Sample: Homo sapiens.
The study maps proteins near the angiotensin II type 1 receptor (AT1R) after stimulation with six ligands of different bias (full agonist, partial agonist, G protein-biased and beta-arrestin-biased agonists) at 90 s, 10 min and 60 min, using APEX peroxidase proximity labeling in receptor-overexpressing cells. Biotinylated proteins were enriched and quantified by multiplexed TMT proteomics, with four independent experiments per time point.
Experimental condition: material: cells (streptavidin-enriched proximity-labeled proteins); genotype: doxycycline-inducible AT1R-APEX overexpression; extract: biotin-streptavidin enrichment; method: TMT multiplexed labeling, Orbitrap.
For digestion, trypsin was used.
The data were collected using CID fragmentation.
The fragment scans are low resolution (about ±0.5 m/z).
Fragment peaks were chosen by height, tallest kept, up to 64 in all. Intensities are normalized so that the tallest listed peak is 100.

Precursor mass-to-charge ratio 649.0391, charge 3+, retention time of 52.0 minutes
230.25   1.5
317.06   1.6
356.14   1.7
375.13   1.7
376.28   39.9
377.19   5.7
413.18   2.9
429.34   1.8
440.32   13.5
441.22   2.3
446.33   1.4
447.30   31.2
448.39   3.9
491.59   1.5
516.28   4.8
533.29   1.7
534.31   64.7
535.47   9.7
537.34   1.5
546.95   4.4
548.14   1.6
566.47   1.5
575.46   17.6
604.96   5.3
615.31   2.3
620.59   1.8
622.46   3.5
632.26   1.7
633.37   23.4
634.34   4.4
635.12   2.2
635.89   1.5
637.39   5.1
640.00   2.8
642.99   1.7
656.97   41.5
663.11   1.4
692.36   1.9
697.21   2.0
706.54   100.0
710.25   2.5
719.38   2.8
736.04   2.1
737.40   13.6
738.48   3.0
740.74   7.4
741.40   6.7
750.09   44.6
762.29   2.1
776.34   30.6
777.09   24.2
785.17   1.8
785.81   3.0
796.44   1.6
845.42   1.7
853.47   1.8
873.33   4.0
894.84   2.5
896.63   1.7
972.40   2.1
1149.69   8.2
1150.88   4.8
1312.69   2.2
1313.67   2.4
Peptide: [TMT6plex]-PLPLSPEEGYVSAK[TMT6plex]
Match confidence: 0.99
Not ruled out: -
Mods: a TMT 6/10/11-plex tag on the N-terminus and a TMT 6/10/11-plex tag on K14
Chemical formula: C84[13C]8H147N17[15N]2O26
Calculated mass: 1944.0974 Da
Share of listed intensity explained: 82%
Backbone bonds with an ion: 9 of 13
Protein match: Multiple PDZ domain protein (MPDZ, O75970)
Protein positions: 786-799
Annotation:
- 376.28: y1
- 377.19: y1 isotope
- 440.32: b2
- 441.22: b2 isotope
- 447.30: y2
- 448.39: y2 isotope
- 516.28: y3-H2O
- 534.31: y3
- 535.47: y3 isotope
- 537.34: b3
- 546.95: b8^2+
- 575.46: b9^2+
- 604.96: y9^2+
- 615.31: y4-H2O
- 622.46: a4
- 633.37: y4
- 634.34: y4 isotope
- 656.97: b10^2+
- 706.54: b11^2+
- 719.38: b5-H2O
- 737.40: b5
- 738.48: b5 isotope
- 750.09: b12^2+
- 776.34: b13-H2O^2+
- 1149.69: b9
- 1150.88: b9 isotope
- 1312.69: b10